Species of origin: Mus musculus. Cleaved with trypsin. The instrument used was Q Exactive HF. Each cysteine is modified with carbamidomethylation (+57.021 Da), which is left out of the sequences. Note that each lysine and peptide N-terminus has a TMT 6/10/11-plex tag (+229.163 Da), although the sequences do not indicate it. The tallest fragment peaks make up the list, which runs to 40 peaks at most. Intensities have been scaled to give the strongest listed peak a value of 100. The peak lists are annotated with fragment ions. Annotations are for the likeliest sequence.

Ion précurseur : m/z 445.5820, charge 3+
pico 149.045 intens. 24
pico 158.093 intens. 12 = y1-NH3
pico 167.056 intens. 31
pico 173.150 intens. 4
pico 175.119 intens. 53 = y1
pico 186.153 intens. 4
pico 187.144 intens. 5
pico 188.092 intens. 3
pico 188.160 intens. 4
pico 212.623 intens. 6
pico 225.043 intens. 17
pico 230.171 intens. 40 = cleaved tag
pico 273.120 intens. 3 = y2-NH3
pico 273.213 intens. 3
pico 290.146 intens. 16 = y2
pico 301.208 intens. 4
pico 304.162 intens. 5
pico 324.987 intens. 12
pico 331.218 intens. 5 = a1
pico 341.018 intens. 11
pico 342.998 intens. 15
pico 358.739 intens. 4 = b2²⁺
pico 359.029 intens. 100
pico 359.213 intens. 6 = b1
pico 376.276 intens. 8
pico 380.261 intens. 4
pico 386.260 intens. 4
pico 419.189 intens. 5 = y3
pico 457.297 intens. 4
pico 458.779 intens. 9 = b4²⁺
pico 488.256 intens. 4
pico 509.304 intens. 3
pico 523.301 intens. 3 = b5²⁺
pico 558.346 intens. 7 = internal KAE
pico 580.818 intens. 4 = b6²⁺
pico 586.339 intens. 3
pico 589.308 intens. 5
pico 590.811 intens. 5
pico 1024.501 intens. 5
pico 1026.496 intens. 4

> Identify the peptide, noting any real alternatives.
EKAEEDR
Assignment confidence: very high

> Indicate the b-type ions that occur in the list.
b1, b2, b4, b5 and b6.

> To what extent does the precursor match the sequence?
We calculate m/z 445.5821, so the error is -0.1 ppm.

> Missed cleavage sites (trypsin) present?
1: after K2.

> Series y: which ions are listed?
y1, y2 and y3.